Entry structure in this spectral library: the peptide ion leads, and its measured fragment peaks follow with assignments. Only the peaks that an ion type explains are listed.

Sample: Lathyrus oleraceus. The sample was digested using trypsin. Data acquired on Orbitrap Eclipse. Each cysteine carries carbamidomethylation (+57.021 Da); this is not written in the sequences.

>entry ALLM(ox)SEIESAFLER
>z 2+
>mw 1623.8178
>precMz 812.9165
mass/charge	Rel. Int.	Annotation
120.081	73	imm F
157.133	226	a2
175.119	135	y1
185.128	167	b2
235.075	81	M(ox)S internal
261.126	84	LM(ox) internal
298.213	245	b3
304.163	76	y2
348.160	49	LM(ox)S internal
364.119	72	M(ox)SE internal
381.253	26	b4-CH4SO
417.249	80	y3
445.247	100	b4
477.205	72	LM(ox)SE internal
564.316	135	y4
581.786	31	y10-H2O^2
635.352	72	y5
643.315	33	b6-H2O
661.326	75	b6
664.311	36	y11^2
688.857	74	y12-CH4SO^2
711.850	48	y12-H2O^2
720.859	41	y12^2
722.384	323	y6
780.917	43	prec-CH4SO^2
833.414	59	y7-H2O
851.426	620	y7
964.510	617	y8
1075.547	52	y9-H2O
1093.552	307	y9
1162.571	100	y10-H2O
1180.585	999	y10
1263.623	226	y11-CH4SO
1327.623	224	y11
1376.706	82	y12-CH4SO
END
How sure: 99%

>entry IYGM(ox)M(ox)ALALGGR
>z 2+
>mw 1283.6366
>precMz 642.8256
mass/charge	Rel. Int.	Annotation
136.075	615	imm Y
175.119	94	y1
205.064	73	GM(ox) internal
232.140	75	y2
249.160	864	a2
277.155	172	b2
289.162	505	y3
334.177	199	b3
352.100	75	GM(ox)M(ox) internal
368.128	112	YGM(ox) internal
402.247	376	y4
402.724	74	y8^2
423.139	65	GM(ox)M(ox)A internal
444.241	82	y9-CH4SO^2
472.754	303	y10-CH4SO^2
473.284	774	y5
476.242	202	y9^2
481.212	67	b4
504.753	121	y10^2
554.286	337	y11-CH4SO^2
586.283	420	y11^2
586.371	551	y6
610.828	146	prec-CH4SO^2
635.289	102	b6-CH4SO
657.406	639	y7
671.290	49	a6
699.286	76	b6
740.443	352	y8-CH4SO
804.440	511	y8
883.405	60	b8
887.473	108	y9-CH4SO
944.499	999	y10-CH4SO
951.475	78	y9
978.471	72	b9-H2O
1008.497	691	y10
1171.557	83	y11
END
How sure: 99%

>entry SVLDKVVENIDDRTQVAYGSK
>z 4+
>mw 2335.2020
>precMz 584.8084
mass/charge	Rel. Int.	Annotation
129.102	292	y1-H2O
130.086	40	y1-NH3
136.076	68	imm Y
147.113	68	y1
159.113	999	a2
187.108	134	b2
201.123	40	LD-CO internal
229.118	33	LD internal
234.145	51	y2
244.130	87	DK internal
291.167	120	y3
343.199	49	DKV internal
357.214	57	LDK internal
454.230	109	y4
456.282	156	VLDK internal
505.275	52	y9^2
525.268	89	y5
562.789	247	y10^2
620.302	264	y11^2
641.337	116	y17^3
641.672	151	y17^3 iso1
642.382	67	b6
676.845	78	y12^2
679.679	66	y18^3
680.014	118	y18^3 iso1
717.373	193	y19^3
717.708	332	y19^3 iso1
725.354	31	y13-NH3^2
733.865	182	y13^2
789.380	39	y14-H2O^2
789.878	58	y14-NH3^2
798.390	220	y14^2
839.410	48	y15-NH3^2
847.919	489	y15^2
888.456	29	y16-H2O^2
888.945	50	y16-NH3^2
897.458	365	y16^2
961.498	45	y17^2
1019.012	30	y18^2
1019.515	42	y18^2 iso1
1124.565	30	y10
END
How sure: 99%

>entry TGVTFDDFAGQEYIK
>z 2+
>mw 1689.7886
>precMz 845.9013
mass/charge	Rel. Int.	Annotation
120.081	108	imm F
129.102	76	y1-H2O
130.086	78	y1-NH3
131.081	83	a2
136.076	44	imm Y
147.113	132	y1
159.076	248	b2
173.129	39	VT-CO internal
201.123	140	VT internal
221.129	347	TF-CO internal
240.135	106	b3-H2O
249.123	116	TF internal
258.145	333	b3
260.197	120	y2
315.130	55	GQE internal
341.183	292	b4-H2O
359.194	233	b4
364.151	113	TFD internal
378.131	112	FDD internal
423.261	185	y3
478.193	59	GQEY internal
478.267	36	a5
479.180	97	TFDD internal
488.251	74	b5-H2O
506.262	38	b5
534.292	38	y4-H2O
552.304	197	y4
621.290	44	b6
680.362	82	y5
718.303	56	b7-H2O
736.310	52	b7
737.384	653	y6
808.421	559	y7
836.898	45	prec-H2O^2
955.489	486	y8
1070.516	479	y9
1167.529	46	y10-H2O
1168.511	37	y10-NH3
1185.542	999	y10
1332.610	683	y11
1415.646	37	y12-H2O
1433.658	568	y12
END
How sure: 99%

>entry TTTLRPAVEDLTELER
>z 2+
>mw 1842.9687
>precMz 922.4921
mass/charge	Rel. Int.	Annotation
112.086	19	imm R-NH3
158.090	24	y1-NH3
175.118	353	y1
185.090	38	b2-H2O
187.143	75	TL-CO internal
215.139	55	TL internal
286.139	136	b3-H2O
287.135	35	y2-NH3
399.222	44	b4-H2O
400.222	46	y3-NH3
417.243	175	y3
545.342	48	a5
556.311	34	b5-NH3
573.334	264	b5
636.324	85	y11^2
640.848	36	b12-H2O^2
647.345	37	y5
649.845	39	b12^2
705.374	50	b13-H2O^2
705.864	100	b13-NH3^2
714.376	54	b13^2
760.420	658	y6
770.925	52	b14^2
875.445	120	y7
913.480	572	prec-H2O^2
969.536	108	b9
1004.493	74	y8
1084.564	733	b10
1085.551	37	y9-H2O
1174.593	65	y10
1197.648	73	b11
1271.650	999	y11
1298.688	75	b12
1410.720	94	b13-NH3
1427.743	243	b13
1641.884	37	y14
1669.865	149	b15
END
How sure: 99%